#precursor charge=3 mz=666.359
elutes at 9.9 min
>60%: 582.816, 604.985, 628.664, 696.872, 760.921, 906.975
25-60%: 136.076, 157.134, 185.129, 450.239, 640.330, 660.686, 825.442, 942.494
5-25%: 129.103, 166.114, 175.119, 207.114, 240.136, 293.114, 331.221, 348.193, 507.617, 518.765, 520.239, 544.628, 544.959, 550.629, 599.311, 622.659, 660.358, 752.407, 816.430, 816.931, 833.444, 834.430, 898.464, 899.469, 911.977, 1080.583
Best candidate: IAYEKLDKHPVNEERR, near certain, 99%
Modified residues: none
Elemental formula: C87H141N27O27
Calculated mass: 1996.0490 Da
Share of listed intensity explained: 91%
Backbone bonds with an ion: 11 of 15
Protein match: 2,3-bisphosphoglycerate-independent phosphoglycerate mutase (apgM, Q6LXB3)
Protein positions: 193-208
Species: Methanococcus maripaludis
Neutral mass: 1996.055 Da
Order not fixed by the main ion series: P10-E14
Fragment annotation: y_15+++ at 628.664, y_14+++ at 604.985, y_14++ at 906.975, y_12++ at 760.921, y_11++ at 696.872, y_9++ at 582.816, y_13++ at 825.442, y_7++ at 450.239, immonium Y at 136.076, y_15++ at 942.494, y_10++ at 640.330, prec-NH3+++ at 660.686, b_2 at 185.129, a_2 at 157.134, y_1 at 175.119, y_7 at 899.469, y_8++ at 518.765, y_14-NH3++ at 898.464, prec-H2O+++ at 660.358, b_7 at 833.444, b_3 at 348.193, y_13+++ at 550.629, y_2++ at 166.114, b_9-H2O at 1080.583, y_13-NH3++ at 816.931, b_15++ at 911.977, y_2 at 331.221, internal YE at 293.114, y_13-H2O++ at 816.430, y_12-NH3++ at 752.407

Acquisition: The study's record names Nitratidesulfovibrio vulgaris str. Hildenborough and Methanococcus maripaludis S2. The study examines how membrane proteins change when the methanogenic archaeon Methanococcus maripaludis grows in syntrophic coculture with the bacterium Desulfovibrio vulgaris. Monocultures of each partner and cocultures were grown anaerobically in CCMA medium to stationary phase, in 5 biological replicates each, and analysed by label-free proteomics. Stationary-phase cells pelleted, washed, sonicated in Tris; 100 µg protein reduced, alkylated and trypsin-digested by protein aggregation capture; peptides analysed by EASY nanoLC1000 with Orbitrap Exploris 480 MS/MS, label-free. The digestion used trypsin. The mass spectrometer used was Orbitrap Exploris 480, with HCD as the fragmentation method.